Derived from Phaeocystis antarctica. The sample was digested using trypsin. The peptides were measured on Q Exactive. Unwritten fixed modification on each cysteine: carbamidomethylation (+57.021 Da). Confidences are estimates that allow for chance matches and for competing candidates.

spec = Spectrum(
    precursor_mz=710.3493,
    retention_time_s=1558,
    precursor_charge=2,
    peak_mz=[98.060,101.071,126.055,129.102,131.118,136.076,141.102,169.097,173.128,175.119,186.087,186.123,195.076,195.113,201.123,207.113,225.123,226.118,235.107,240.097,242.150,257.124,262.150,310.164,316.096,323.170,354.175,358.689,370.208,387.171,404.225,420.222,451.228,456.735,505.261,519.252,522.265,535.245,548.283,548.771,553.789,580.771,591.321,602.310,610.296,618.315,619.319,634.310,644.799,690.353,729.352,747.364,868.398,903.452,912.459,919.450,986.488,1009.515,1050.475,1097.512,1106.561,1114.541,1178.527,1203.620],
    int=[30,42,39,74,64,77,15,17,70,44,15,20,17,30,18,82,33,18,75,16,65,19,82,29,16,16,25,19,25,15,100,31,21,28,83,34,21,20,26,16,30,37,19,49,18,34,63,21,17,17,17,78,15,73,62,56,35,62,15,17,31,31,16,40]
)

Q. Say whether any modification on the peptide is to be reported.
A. Yes. Mods: oxidation on M4.

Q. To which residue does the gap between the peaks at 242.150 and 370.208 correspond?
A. Taking the difference yields 128.058, in agreement with glutamine (Q), residue mass 128.059.

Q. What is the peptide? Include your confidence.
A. LQQM[+15.9949]GVEVDGTAR
Certainty: firm, 99%
Alternative assignments: none in contention

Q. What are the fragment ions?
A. 101.071 [imm(Q)], 175.119 [y1], 225.123 [b2-17], 242.150 [b2], 370.208 [b3], 404.225 [y4], 519.252 [y5], 580.771 [y11-18(2+)], 618.315 [y6], 644.799 [y12-18(2+)], 729.352 [y7-18], 747.364 [y7], 903.452 [y9], 986.488 [y10-64], 1114.541 [y11-64]

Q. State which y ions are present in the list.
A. y1, y4, y5, y6, y7 and y9.

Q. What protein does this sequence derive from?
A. Anaphase-promoting complex subunit 4 WD40 domain-containing protein (PANT1444_LOCUS3719, A0A7S0E4G5), residues 66 to 78.